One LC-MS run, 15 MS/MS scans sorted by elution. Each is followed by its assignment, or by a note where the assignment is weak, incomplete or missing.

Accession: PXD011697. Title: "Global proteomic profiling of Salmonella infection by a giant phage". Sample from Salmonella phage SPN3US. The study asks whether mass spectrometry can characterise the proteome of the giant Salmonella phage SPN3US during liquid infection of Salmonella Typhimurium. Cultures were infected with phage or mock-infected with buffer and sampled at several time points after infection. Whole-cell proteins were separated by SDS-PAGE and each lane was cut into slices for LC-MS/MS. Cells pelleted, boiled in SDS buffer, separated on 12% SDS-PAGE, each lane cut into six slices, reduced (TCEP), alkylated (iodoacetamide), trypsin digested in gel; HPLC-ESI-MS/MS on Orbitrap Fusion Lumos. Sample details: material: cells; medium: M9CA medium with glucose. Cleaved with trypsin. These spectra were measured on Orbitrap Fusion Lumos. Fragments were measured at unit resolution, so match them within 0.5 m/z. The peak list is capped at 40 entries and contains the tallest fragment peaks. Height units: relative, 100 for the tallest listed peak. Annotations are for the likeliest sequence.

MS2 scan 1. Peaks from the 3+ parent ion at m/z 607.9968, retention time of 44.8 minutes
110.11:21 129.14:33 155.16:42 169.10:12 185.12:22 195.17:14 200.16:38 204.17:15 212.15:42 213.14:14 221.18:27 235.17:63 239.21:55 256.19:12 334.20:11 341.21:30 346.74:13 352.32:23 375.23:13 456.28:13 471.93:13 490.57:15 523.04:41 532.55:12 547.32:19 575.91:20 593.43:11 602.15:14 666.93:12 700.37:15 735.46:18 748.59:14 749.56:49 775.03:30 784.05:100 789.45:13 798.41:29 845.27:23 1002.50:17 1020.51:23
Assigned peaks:
110.11	imm(H)
204.17	y2
239.21	b2-NH3
256.19	b2
341.21	y3
346.74	y6^2
352.32	b6^2
375.23	y7^2
456.28	y4
471.93	b9-H2O^2
523.04	y15^3
602.15	p-H2O^3
666.93	y13^2
735.46	y14^2
749.56	y7
775.03	y15-H2O^2
784.05	y15^2
1002.50	y10-H2O
1020.51	y10
Candidate: [+26.0157]-TKPHVNVGTIGHVDHGK, 70%

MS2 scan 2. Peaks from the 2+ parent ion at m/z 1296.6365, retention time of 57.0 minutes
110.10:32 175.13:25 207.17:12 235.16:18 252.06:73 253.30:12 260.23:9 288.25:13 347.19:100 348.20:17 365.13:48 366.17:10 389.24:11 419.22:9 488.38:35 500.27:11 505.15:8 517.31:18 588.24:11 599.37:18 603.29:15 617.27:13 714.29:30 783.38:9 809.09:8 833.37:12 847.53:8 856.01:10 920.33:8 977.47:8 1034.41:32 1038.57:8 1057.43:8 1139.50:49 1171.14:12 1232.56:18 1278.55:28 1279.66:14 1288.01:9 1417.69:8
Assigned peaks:
235.16	b2-NH3
252.06	b2
260.23	y2
347.19	b3-H2O
365.13	b3
366.17	b3 M+1
389.24	y3
500.27	y4-NH3
517.31	y4
588.24	y5
599.37	b5
714.29	b6
783.38	b7-H2O or y15^2
833.37	y8
920.33	y9
977.47	y10
1034.41	y11
1038.57	b20^2
1171.14	y22^2
1417.69	y14
Candidate: HNLPHN[+0.9840]SLNFVFHGGSGSTAQEIK, 95%
Molecular formula: C114H170N34O36
Error: +2.6 ppm
Bonds covered: 13 of 23

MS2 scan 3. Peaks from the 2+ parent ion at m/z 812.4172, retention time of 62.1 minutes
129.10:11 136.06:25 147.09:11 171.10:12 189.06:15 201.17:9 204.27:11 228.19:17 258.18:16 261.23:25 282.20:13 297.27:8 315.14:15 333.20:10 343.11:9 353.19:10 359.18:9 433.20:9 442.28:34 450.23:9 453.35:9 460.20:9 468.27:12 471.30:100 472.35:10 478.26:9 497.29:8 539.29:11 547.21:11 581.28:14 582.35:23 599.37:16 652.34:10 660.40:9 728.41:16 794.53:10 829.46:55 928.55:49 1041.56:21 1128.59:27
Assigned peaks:
129.10	y1-H2O
136.06	imm(Y)
147.09	y1
171.10	b2-H2O
189.06	b2
204.27	y2
228.19	b3-H2O
261.23	y3
315.14	b4-H2O
333.20	b4
453.35	y5-H2O
468.27	a5
471.30	y5
472.35	y5 M+1
478.26	b5-H2O
581.28	y6-H2O
582.35	y6-NH3
599.37	y6
728.41	y7
829.46	y8
928.55	y9
1041.56	y10
1128.59	y11
Candidate: STGSYSLVTQ[+0.9840]QPLGGK, 98%
Molecular formula: C70H114N18O26
Error: +2.9 ppm
Bonds covered: 12 of 15

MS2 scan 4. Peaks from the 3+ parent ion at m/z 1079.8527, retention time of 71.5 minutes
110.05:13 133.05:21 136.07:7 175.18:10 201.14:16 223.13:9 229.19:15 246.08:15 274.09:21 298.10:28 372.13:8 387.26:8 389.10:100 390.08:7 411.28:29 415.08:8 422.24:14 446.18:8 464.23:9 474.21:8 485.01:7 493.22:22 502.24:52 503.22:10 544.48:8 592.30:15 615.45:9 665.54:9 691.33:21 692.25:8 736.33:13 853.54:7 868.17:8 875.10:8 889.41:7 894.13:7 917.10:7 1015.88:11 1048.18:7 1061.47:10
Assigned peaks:
110.05	imm(H)
201.14	a2
229.19	b2
389.10	b3
390.08	b3 M+1
422.24	y3
474.21	a4
493.22	y4
502.24	b4
503.22	b4 M+1
592.30	y5
615.45	b5
691.33	y6
692.25	y6 M+1
875.10	y26^3
889.41	y8
Candidate: DIC[+57.0215]LIPASAHGTNPASAHM[+15.9949]AGMQVVVVAC[+57.0215]DK at M+1, 50%; or DIC[+57.0215]LIPASAHGTNPASAHMAGM[+15.9949]QVVVVAC[+57.0215]DK at M+1, 40%

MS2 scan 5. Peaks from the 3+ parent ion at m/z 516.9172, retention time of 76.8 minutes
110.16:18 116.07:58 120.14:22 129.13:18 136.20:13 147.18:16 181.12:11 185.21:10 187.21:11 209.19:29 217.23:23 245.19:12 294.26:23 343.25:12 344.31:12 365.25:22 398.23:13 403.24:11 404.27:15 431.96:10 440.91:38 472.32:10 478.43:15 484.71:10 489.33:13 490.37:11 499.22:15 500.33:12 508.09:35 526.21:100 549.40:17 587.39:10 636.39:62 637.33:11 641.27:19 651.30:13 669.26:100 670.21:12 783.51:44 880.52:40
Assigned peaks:
110.16	imm(H)
120.14	imm(F)
129.13	y1-H2O
147.18	y1
181.12	a2
209.19	b2
294.26	y2
365.25	y3
431.96	y8-H2O^2
440.91	y8^2
478.43	y4
526.21	b5
549.40	y5
636.39	y6
637.33	y6 M+1
641.27	a6
651.30	b6-H2O
669.26	b6
670.21	b6 M+1
783.51	y7
880.52	y8
Candidate: HASDDE[+14.0157]PFSALAFK, 90%
Molecular formula: C70H101N17O23
Error: +2.7 ppm
Bonds covered: 10 of 13

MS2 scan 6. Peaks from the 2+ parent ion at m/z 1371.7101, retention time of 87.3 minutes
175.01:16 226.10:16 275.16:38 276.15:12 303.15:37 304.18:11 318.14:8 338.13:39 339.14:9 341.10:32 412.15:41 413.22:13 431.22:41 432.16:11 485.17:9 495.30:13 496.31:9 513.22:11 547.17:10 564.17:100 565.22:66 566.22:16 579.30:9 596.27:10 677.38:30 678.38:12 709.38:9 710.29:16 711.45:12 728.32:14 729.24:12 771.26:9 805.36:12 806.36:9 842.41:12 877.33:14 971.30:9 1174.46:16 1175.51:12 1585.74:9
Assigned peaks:
175.01	y1
275.16	a2
303.15	b2
338.13	y2
431.22	b3
432.16	b3 M+1
547.17	y4-NH3
564.17	y4
677.38	y5
678.38	y5 M+1
771.26	b6
805.36	y6
842.41	b7
1174.46	y10
1175.51	y10 M+1
Candidate: [+26.0157]-LYQPQDATTNPSLILNAAQIPEYR, 40%

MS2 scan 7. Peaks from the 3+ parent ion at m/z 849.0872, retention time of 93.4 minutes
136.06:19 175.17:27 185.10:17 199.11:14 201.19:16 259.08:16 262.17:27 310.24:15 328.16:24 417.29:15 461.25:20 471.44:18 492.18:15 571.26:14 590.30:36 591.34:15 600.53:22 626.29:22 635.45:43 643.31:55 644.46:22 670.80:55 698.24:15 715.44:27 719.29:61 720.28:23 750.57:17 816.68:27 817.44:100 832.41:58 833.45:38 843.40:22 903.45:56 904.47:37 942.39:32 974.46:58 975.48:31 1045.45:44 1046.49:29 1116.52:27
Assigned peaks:
175.17	y1
201.19	b2
262.17	y2
461.25	y4
590.30	y5
591.34	y5 M+1
626.29	b6-NH3
635.45	b12-H2O^2
643.31	b6
670.80	b13-H2O^2
715.44	b14^2
719.29	y6
720.28	y6 M+1
832.41	y7
833.45	y7 M+1
843.40	b8
903.45	y8
904.47	y8 M+1
942.39	b9
974.46	y9
975.48	y9 M+1
1045.45	y10
1046.49	y10 M+1
1116.52	y11
Candidate: VTQ[+0.9840]QNASLVEESAAAAAALEEQASR, 35%; or VTQQ[+0.9840]NASLVEESAAAAAALEEQASR, 35%; or VTQQN[+0.9840]ASLVEESAAAAAALEEQASR, 20%

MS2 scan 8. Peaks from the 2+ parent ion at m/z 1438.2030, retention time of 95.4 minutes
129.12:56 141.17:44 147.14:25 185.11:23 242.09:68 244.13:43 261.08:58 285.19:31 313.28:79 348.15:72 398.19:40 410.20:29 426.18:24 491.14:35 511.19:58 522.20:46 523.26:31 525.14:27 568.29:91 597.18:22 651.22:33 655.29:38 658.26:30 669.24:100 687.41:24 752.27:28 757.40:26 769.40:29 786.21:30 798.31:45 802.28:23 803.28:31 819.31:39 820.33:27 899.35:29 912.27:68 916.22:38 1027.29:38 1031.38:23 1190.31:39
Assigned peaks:
129.12	b2 or y1-H2O
147.14	y1
242.09	b3
261.08	y2
313.28	b4
348.15	y3
426.18	b5
511.19	y4
522.20	b6-H2O
568.29	y5
655.29	b7
669.24	y6
752.27	b8-NH3
769.40	b8
798.31	y7
899.35	b9-NH3
912.27	y8
916.22	b9
1027.29	y9
1190.31	y10
Candidate: AGIALNDNFVK[+57.0215]LVSWYDNETGYSNK, 65%

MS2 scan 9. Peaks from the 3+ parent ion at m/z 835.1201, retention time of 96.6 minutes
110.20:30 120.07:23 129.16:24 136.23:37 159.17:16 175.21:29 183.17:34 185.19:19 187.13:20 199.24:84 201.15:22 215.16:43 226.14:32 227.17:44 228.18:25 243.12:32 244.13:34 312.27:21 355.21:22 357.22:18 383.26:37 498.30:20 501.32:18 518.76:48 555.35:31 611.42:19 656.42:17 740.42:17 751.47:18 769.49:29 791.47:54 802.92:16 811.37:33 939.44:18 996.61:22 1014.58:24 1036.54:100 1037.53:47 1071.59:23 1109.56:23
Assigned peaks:
110.20	imm(H)
175.21	y1
199.24	a2
227.17	b2
312.27	y2
383.26	y3
498.30	y4
518.76	y9^2
555.35	b10^2
611.42	y5
740.42	y6
811.37	y7
939.44	y8
996.61	b9
1036.54	y9
1037.53	y9 M+1
1109.56	b10
Candidate: IIPLTDETILNLMPQAEIDAHR, 50%; or IIPLTNETILNLMPQAEIDAHR at M+1, 40%

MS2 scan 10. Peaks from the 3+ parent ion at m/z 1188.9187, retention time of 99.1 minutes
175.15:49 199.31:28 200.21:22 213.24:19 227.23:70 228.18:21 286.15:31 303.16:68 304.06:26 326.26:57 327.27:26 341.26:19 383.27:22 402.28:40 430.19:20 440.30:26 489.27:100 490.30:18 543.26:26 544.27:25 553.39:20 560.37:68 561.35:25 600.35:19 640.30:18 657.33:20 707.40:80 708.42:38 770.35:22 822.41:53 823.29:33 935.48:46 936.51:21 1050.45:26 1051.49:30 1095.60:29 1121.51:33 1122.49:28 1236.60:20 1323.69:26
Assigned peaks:
175.15	y1
227.23	b2
286.15	y2-NH3
303.16	y2
326.26	b3
402.28	y3
489.27	y4
490.30	y4 M+1
543.26	y5-NH3
553.39	b6
560.37	y5
561.35	y5 M+1
707.40	y6
708.42	y6 M+1
822.41	y7
823.29	y7 M+1
935.48	y8
936.51	y8 M+1
1050.45	y9
Candidate: LIVLGGPAMN[+0.9840]IGLGGGAASSMASGQSDVDLDFASVQR at M+2, 55%; or LIVLGGPAMNIGLGGGAASSMASGQ[+0.9840]SDVDLDFASVQR at M+2, 20%; or LIVLGGPAMNIGLGGGAASSMASGQSDVDLDFASVQR at M+3, 15%

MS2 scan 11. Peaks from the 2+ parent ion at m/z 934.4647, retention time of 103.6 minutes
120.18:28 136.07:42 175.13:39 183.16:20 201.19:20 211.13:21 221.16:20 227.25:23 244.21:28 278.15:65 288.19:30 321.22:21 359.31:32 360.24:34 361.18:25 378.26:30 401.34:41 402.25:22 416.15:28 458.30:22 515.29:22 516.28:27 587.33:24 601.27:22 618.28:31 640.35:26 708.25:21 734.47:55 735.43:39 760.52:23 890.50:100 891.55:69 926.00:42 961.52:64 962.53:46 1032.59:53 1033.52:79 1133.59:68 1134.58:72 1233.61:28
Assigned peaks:
120.18	imm(F)
136.07	imm(Y)
175.13	y1
221.16	b2
278.15	b3
288.19	y2
321.22	a4
401.34	y3
516.28	y4
587.33	y5
618.28	b7-H2O
734.47	y6
760.52	y15^2
890.50	y8
891.55	y8 M+1
961.52	y9
962.53	y9 M+1
1032.59	y10
1133.59	y11
1134.58	b13
Candidate: GYGAGN[+0.9840]DVTAAGVFADLLR, 90%
Molecular formula: C82H126N22O28
Error: +2.0 ppm
Bonds covered: 13 of 18

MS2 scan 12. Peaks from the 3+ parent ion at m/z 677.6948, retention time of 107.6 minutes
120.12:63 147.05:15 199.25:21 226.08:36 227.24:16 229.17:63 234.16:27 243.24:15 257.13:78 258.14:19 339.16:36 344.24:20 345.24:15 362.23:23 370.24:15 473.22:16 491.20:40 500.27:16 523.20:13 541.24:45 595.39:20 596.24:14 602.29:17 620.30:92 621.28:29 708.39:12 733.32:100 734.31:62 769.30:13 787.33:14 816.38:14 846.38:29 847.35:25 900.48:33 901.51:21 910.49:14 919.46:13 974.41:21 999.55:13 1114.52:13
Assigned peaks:
120.12	imm(F)
147.05	y1
229.17	a2
234.16	y2
257.13	b2
344.24	y3-H2O
362.23	y3
370.24	b3
473.22	y4-H2O
491.20	y4
595.39	b5
602.29	y5-H2O
620.30	y5
621.28	y5 M+1
708.39	b6
733.32	y6
734.31	y6 M+1
846.38	y7
900.48	y8-NH3
901.51	y8-NH3 M+1
910.49	b8
974.41	y9
1114.52	b10
Candidate: LE[+14.0157]LPQLSDFGALLEEQSK, 85%
Molecular formula: C91H147N21O31
Error: +2.6 ppm
Bonds covered: 14 of 17

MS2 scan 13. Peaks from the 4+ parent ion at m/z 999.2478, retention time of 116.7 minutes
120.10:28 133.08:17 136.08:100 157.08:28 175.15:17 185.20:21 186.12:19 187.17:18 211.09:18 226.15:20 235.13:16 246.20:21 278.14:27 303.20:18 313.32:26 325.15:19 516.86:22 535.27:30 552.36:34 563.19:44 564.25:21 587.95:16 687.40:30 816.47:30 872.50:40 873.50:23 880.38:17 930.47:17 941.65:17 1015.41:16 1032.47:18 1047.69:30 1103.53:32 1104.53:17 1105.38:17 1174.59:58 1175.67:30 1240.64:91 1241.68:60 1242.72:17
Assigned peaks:
120.10	imm(F)
136.08	imm(Y)
157.08	a2 or y1-H2O
175.15	y1
185.20	b2
246.20	y2
313.32	b3
516.86	b9^2
552.36	b10^2
563.19	b5
564.25	b5 M+1
587.95	b11^2
687.40	y6
816.47	y7
872.50	b8
873.50	b8 M+1
1015.41	b9-NH3
1032.47	b9
1047.69	y19^2
1103.53	b10
1104.53	b10 M+1
1174.59	b11
1175.67	b11 M+1
1240.64	y11
1241.68	y11 M+1
Candidate: AIQLHPLVC[+57.0215]AAYNADFDGDQM[+15.9949]AVHVPLTLEAQLEAR at M+1, 85%
Molecular formula: C175H274N48O55S2
Bonds covered: 13 of 35

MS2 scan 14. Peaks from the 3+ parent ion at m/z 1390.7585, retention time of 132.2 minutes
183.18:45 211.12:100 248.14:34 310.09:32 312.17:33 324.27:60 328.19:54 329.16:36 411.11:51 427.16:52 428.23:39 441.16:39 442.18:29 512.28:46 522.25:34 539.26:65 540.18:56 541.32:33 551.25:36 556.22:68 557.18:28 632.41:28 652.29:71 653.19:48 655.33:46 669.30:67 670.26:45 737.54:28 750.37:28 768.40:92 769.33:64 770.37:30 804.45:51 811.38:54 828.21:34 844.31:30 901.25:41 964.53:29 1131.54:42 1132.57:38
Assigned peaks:
183.18	a2
211.12	b2
248.14	y2
312.17	b3
441.16	b4
522.25	b5-H2O
632.41	y6
669.30	b6
750.37	b7-H2O
768.40	b7
964.53	b9
Candidate: LPTEVEVPVIGGHSGVTILPLLSQIPGVSFTEQE[+14.0157]AAELTK, 15%; or LPTEVEVPVIGGHSGVTILPLLSQIPGVSFTE[+14.0157]QEAAELTK, 15%

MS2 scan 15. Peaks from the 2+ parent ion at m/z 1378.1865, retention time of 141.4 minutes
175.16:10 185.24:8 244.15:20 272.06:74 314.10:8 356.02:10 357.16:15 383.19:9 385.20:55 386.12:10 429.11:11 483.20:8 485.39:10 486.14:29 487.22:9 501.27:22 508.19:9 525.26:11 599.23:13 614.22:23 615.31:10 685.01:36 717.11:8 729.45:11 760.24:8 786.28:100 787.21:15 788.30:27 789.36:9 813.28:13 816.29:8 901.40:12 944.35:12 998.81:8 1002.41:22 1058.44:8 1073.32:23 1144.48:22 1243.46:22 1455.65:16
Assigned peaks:
175.16	y1
244.15	a2
272.06	b2
357.16	a3
385.20	b3
483.20	y4-H2O
486.14	b4
487.22	b4 M+1
501.27	y4
525.26	b5-H2O
614.22	b6
615.31	b6 M+1
729.45	y6
786.28	y7
787.21	y7 M+1
813.28	b8
901.40	y8
944.35	b9
1002.41	y9
1073.32	y10
1144.48	y11
1243.46	y12
1455.65	y14
Candidate: [+26.0157]-NMITGAAQMDGAILVVAATDGPMPQTR, 90%
Error: +3.0 ppm
Bonds covered: 16 of 26